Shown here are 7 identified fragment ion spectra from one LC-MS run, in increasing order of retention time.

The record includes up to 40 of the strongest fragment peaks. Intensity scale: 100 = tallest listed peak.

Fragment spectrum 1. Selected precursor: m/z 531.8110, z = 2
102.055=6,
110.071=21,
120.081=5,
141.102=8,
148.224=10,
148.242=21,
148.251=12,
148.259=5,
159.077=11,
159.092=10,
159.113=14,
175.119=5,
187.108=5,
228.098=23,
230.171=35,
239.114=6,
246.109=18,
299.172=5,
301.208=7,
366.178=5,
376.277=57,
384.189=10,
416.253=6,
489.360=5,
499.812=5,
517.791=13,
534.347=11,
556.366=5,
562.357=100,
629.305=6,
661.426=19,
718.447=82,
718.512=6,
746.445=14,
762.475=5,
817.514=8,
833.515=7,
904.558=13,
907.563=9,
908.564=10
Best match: TGSVGVWK[TMT6plex]
Confidence: secure
Other contenders: nothing close
Residues the ladder does not order: T1-G2
What each peak is:
* 562.36 = y2
* 718.45 = y4
* 376.28 = y1
* 230.17 = tag ion
* 228.10 = b3-18
* 661.43 = y3
* 246.11 = b3
* 159.11 = internal SV-28
* 159.08 = b2
* 159.09 = immonium W
* 384.19 = b5-18
* 817.51 = y5
* 187.11 = internal SV

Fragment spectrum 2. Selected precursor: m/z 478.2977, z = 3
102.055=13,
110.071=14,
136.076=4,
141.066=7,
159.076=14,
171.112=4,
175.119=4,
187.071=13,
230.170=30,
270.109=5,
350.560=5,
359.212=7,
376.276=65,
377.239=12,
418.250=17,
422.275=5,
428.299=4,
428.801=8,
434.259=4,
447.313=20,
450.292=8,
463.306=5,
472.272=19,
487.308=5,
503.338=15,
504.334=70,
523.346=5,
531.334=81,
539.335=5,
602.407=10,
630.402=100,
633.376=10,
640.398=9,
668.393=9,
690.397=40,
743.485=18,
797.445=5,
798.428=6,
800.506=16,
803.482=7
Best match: [TMT6plex]-STLVLGEGAK[TMT6plex]
Confidence: secure
Other contenders: nothing close
Residues the ladder does not order: S1-T2
What each peak is:
* 630.40 = b4
* 531.33 = b3
* 504.33 = y3
* 376.28 = y1
* 690.40 = y5
* 230.17 = tag ion
* 447.31 = y2
* 743.49 = b5
* 418.25 = b2
* 800.51 = b6
* 503.34 = a3
* 159.08 = internal GE-28
* 102.06 = immonium E
* 187.07 = internal GE
* 633.38 = y4
* 602.41 = a4
* 803.48 = y6
* 487.31 = y3-17
* 171.11 = internal LG

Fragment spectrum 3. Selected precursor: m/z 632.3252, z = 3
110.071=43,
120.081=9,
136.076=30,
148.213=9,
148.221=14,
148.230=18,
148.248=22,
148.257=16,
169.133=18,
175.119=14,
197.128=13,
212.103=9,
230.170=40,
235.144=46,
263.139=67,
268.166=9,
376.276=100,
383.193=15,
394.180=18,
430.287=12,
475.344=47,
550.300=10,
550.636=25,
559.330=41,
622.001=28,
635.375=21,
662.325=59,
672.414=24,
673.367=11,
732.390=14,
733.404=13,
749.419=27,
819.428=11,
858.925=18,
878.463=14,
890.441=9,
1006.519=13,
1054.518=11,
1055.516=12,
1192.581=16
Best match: YVMLPVADQENC[Carbamidomethyl]VK[TMT6plex]
Confidence: secure
Other contenders: nothing close
Residues the ladder does not order: Y1-V2, L4-V6, A7-D8
What each peak is:
* 376.28 = y1
* 263.14 = b2
* 475.34 = y2
* 235.14 = a2
* 230.17 = tag ion
* 136.08 = immonium Y
* 749.42 = y4
* 635.38 = y3
* 394.18 = b3
* 169.13 = internal PV-28
* 1192.58 = y8
* 383.19 = internal PVAD
* 878.46 = y5
* 732.39 = y4-17
* 1006.52 = y6
* 197.13 = internal PV
* 268.17 = internal PVA

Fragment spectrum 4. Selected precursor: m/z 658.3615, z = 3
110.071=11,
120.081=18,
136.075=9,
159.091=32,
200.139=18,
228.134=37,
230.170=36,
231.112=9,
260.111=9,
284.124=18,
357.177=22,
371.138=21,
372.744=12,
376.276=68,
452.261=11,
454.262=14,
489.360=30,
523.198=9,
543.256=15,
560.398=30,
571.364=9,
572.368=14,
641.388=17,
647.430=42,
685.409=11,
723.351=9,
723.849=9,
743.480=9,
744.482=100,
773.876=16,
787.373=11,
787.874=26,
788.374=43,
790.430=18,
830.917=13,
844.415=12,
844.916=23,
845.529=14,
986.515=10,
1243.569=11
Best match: NLEWIAGGTWTPSALK[TMT6plex]
Confidence: secure
Other contenders: nothing close
Residues the ladder does not order: N1-L2, I5-W10
What each peak is:
* 744.48 = y5
* 376.28 = y1
* 647.43 = y4
* 228.13 = b2
* 230.17 = tag ion
* 159.09 = immonium W
* 560.40 = y3
* 489.36 = y2
* 357.18 = b3
* 200.14 = a2
* 543.26 = b4
* 845.53 = y6
* 372.74 = y5^2+

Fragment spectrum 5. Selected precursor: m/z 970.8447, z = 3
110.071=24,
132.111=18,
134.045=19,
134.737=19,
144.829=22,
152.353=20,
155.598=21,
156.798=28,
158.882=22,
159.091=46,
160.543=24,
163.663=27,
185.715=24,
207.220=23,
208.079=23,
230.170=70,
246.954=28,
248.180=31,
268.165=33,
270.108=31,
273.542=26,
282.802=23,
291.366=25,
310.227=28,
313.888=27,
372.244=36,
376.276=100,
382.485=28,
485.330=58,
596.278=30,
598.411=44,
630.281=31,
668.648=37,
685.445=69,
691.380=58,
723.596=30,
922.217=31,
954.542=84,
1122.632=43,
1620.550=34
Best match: [TMT6plex]-AALLSPGDPAVWAGLMAAC[Carbamidomethyl]HAEDK[TMT6plex] as its M+1 isotope
Confidence: probable
Other contenders: nothing close
Residues the ladder does not order: A1-A2, P6-D8, P9-A10, V11-H20, A21-D23
What each peak is:
* 376.28 = y1
* 954.54 = b8
* 230.17 = tag ion
* 685.45 = b5
* 485.33 = b3
* 691.38 = y4
* 159.09 = immonium W
* 598.41 = b4
* 1122.63 = b10
* 372.24 = b2
* 268.17 = internal PAV
* 270.11 = internal PGD
* 110.07 = immonium H

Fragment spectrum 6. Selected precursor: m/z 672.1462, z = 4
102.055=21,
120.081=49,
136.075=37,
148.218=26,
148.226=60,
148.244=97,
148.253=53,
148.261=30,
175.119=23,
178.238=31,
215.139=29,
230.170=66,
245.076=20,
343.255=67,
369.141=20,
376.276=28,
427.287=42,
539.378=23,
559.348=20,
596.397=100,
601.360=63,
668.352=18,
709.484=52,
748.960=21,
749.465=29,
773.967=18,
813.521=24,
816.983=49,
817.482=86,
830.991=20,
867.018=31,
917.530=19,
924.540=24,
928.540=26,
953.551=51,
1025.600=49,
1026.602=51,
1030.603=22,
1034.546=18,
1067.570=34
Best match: [TMT6plex]-LPVGLEDVSK[TMT6plex]YPDLVAELLR as its M+1 isotope
Confidence: secure
Other contenders: nothing close
Residues the ladder does not order: P2-V3, E6-D7, S9-K10, L14-L19
What each peak is:
* 596.40 = b4
* 817.48 = y12^2+ 13C
* 343.26 = b1
* 230.17 = tag ion
* 709.48 = b5
* 953.55 = b7
* 1026.60 = y9 13C
* 1025.60 = y9
* 816.98 = y12^2+
* 136.08 = immonium Y
* 749.47 = b10^2+ 13C
* 928.54 = y8
* 813.52 = y7
* 175.12 = y1
* 539.38 = b3
* 748.96 = b10^2+
* 102.06 = immonium E

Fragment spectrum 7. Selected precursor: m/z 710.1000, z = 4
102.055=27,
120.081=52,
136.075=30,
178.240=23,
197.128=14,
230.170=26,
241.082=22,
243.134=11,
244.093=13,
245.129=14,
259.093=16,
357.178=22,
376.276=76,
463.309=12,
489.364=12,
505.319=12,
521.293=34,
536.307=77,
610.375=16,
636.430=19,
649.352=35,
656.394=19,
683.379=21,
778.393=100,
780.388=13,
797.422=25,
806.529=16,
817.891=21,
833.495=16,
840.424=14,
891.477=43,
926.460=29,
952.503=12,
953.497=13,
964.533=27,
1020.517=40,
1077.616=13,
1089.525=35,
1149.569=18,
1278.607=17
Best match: [TMT6plex]-YQQELEEEINELYENFC[Carbamidomethyl]K[TMT6plex] as its M+1 isotope
Confidence: secure
Other contenders: nothing close
Residues the ladder does not order: Y1-Q2, I9-L12
What each peak is:
* 778.39 = b4
* 536.31 = y2
* 376.28 = y1
* 120.08 = immonium F
* 891.48 = b5
* 1020.52 = b6
* 1089.53 = y6
* 649.35 = b3
* 521.29 = b2
* 136.08 = immonium Y
* 926.46 = y5
* 102.06 = immonium E
* 230.17 = tag ion
* 797.42 = y4
* 241.08 = internal EE-18
* 357.18 = internal EIN
* 683.38 = y3
* 1149.57 = b7
* 1278.61 = b8
* 259.09 = internal EE
* 244.09 = internal NE
* 780.39 = y4-17
* 243.13 = internal EL

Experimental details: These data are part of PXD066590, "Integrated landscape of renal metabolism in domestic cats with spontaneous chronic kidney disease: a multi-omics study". The sample under study is from Felis catus. Sample conditions: material: kidney medulla. Cleaved with trypsin. The mass spectrometer used for acquisition was Orbitrap Fusion Lumos.